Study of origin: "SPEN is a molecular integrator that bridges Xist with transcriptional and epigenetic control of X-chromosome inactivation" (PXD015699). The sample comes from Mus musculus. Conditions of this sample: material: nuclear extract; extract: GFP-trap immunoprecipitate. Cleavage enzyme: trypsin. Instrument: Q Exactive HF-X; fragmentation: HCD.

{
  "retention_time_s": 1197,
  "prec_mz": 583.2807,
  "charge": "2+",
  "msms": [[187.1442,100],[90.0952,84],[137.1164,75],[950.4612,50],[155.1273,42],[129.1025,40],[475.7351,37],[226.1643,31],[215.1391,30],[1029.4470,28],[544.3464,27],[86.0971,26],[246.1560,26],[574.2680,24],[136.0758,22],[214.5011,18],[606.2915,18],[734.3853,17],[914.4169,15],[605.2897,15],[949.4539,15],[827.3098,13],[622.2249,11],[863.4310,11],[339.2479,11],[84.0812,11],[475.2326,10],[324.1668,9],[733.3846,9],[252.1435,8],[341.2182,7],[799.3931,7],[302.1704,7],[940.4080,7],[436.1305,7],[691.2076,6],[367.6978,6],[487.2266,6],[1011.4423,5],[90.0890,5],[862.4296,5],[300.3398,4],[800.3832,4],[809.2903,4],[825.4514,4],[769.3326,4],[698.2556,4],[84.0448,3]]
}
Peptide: K[+8.0142]DDTDDEIAK[+8.0142]
Chance of being right: 99%
Modified residues: a heavy SILAC label on K1 and a heavy SILAC label on K10 | Formula: C34[13C]12H76N8[15N]4O22 | Theoretical neutral mass: 1164.5481 Da | Explained intensity: 29% | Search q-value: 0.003 | Protein match: Calnexin (Canx, P35564) | Location: 91-100 | Precursor neutral mass: 1164.547 Da | Residues whose order the peaks leave open: T4-E7
Fragment assignments: 84.0448 immonium E-H2O; 86.0971 immonium L/I; 137.1164 y1-H2O; 155.1273 y1; 226.1643 y2; 252.1435 b2; 339.2479 y3; 799.3931 y7; 827.3098 b7; 914.4169 y8; 940.4080 b8; 1011.4423 b9; 1029.4470 y9